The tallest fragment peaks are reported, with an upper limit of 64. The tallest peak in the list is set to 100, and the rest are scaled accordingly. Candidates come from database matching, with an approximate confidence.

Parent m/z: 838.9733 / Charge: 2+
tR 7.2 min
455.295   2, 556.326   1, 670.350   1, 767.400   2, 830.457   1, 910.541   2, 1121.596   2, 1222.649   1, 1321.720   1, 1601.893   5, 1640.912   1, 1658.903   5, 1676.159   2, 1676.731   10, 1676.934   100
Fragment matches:
mz,ion
670.350,y7
767.400,y8 +P
1121.596,y11 +PRT
1222.649,y12 +T
1321.720,y13 +V
455.295,b4
910.541,b8
1601.893,b15
830.457,prec-NH3(2+)
1676.934,prec
What it could be:
  KNIVTPRTPPPSQGKG (high, 90%)
PTMs: none; Taxon: Mus musculus; Measured neutral mass: 1675.932 Da

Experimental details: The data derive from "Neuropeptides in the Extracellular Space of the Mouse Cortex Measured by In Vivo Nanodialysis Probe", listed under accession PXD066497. The sample was taken from Mus musculus. Measurement was carried out with no protease digestion. The experiment used timsTOF Pro as its mass spectrometer.